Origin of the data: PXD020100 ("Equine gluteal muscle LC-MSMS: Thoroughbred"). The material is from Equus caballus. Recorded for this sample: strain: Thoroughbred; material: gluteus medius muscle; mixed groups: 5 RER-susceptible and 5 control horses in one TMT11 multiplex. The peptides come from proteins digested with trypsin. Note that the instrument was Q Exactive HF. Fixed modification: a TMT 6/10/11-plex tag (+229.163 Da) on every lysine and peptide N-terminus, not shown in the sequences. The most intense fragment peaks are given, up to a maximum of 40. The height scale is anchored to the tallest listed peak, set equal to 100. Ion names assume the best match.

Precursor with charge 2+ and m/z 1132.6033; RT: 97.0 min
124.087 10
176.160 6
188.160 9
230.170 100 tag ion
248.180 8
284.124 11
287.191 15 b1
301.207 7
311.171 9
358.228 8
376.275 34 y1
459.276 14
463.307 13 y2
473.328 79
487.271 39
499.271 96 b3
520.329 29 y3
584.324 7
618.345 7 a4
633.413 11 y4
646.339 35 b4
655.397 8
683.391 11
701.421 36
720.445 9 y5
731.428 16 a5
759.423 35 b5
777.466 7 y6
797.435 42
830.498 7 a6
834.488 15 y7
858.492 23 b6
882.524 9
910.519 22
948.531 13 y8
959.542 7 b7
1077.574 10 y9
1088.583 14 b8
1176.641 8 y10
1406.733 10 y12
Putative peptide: GPDFLVTEVENGGSLGSK [99%]
PTMs: only the fixed ones
Formula: C94[13C]8H164N22[15N]2O33
Monoisotopic mass: 2263.2102 Da
Matched intensity: 60%
Cleavages seen: 16 of 17
Protein: Pyruvate kinase (PKM, A0A3Q2I196)
Location: 255-272
Species: Equus caballus
Likely also present: AGEPVNIPADVTGLPMPK (2+), giving b2 358.228, y2 473.328, b3 487.271, b4 584.324, b5 683.391, y4 701.421, b6 797.435, b7 910.519